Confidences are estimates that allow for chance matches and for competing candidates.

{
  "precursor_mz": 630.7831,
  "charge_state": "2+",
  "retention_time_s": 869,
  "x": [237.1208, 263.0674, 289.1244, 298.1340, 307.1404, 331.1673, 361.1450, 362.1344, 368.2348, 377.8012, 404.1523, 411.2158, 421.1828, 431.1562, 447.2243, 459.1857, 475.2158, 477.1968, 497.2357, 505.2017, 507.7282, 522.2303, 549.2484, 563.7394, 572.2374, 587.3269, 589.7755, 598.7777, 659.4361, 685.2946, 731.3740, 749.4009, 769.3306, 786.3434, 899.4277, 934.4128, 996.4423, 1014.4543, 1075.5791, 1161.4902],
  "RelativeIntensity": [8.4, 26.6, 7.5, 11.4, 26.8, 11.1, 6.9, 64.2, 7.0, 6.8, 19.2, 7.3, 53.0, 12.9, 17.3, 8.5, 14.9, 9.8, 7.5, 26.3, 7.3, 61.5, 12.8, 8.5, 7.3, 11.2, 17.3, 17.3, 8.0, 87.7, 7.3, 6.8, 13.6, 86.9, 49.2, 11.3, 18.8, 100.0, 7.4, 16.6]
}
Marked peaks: 307.1404 y2 +C(cam)K; 421.1828 y3 +N; 522.2303 y4 +T; 685.2946 y5 +Y; 786.3434 y6 +T; 899.4277 y7 +L; 1014.4543 y8 +D; 507.7282 y8 2+; 1161.4902 y9 +M(ox); 362.1344 b3 +VM(ox)D; 475.2158 b4 +L; 404.1523 y3-NH3; 505.2017 y4-NH3; 996.4423 y8-H2O; 572.2374 y9-H2O 2+; 447.2243 a4; 598.7777 p-CH4SO 2+; 263.0674 internal-M(ox)D; 477.1968 internal-M(ox)DLT
Potential peptides:
- VM(ox)DLTYTNC(cam)K [confident, 99%]
PTMs: oxidation on M2 and carbamidomethylation on C9
Share of listed intensity explained: 78%
Bonds covered: 8 of 9
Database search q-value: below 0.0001
Protein's organism: Mus musculus
Measured neutral mass: 1259.552 Da

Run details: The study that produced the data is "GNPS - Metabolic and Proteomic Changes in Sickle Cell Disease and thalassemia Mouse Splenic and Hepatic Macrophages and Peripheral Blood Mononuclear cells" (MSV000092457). The sample was prepared from Mus musculus. Recorded for this sample: material: spleen macrophages; health: beta-thalassemia; genotype: Hbbth3/+ (heterozygous beta1/beta2 globin deletion). Enzyme used for proteolysis: trypsin. Acquisition was done on timsTOF Pro 2.